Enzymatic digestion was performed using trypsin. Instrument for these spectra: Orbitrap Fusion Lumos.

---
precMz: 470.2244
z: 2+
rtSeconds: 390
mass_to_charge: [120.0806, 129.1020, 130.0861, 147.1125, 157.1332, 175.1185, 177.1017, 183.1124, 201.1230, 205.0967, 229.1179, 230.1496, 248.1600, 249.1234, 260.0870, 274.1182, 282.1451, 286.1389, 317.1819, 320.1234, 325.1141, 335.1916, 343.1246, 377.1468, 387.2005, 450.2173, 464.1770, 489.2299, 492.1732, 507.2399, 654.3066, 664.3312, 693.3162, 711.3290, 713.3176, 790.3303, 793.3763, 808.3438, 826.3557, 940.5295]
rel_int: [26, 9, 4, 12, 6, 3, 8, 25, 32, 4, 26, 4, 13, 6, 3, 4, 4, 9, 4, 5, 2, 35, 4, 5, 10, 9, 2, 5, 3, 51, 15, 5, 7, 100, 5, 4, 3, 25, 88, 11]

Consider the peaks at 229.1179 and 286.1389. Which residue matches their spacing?
A difference of 57.0210 is observed; it matches glycine (G), residue mass 57.0215.

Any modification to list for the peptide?
Modifications to report: none.

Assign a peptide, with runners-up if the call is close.
LDGFGDSTK [very strong]

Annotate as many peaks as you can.
147.1125 (y1), 248.1600 (y2), 335.1916 (y3), 450.2173 (y4), 507.2399 (y5), 654.3066 (y6), 711.3290 (y7), 826.3557 (y8), 229.1179 (b2), 286.1389 (b3), 129.1020 (y1-18), 130.0861 (y1-17), 230.1496 (y2-18), 317.1819 (y3-18), 489.2299 (y5-18), 693.3162 (y7-18), 808.3438 (y8-18), 201.1230 (a2), 177.1017 (internal GF-28), 205.0967 (internal GF), 260.0870 (internal GDS), 320.1234 (internal DGF), 377.1468 (internal DGFG), 120.0806 (immonium F)

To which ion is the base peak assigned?
The annotation at m/z 711.3290 is y7, which stands for the last 7 residues (GFGDSTK), charge 1+.

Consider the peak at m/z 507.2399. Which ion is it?
At m/z 507.2399 the ion is y5, which denotes the last 5 residues (GDSTK), charge 1+.

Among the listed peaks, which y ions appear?
y1, y2, y3, y4, y5, y6, y7 and y8.

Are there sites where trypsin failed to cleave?
Missed sites: 0.